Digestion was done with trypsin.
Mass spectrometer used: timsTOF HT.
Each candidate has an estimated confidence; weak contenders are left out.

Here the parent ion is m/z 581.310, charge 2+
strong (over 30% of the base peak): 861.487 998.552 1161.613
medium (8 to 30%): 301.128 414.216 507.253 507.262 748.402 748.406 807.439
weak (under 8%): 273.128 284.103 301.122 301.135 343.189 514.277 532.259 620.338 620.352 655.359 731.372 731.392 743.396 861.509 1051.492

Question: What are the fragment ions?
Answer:
- y4, 507.262
- y5, 620.338
- y6, 748.402
- y7, 861.487
- y8, 998.552
- b2, 301.128
- b3, 414.216
- b5, 655.359
- y6-NH3, 731.372
- prec, 1161.613

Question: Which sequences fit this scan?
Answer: YHLQLSC(+57.02)LK
How sure: firm

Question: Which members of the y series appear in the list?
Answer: y4, y5, y6, y7 and y8.

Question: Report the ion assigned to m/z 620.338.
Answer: m/z: 620.338 | Ion: y5 | Description: the last 5 residues (LSCLK), charge 1+

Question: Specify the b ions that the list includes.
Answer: b2, b3 and b5.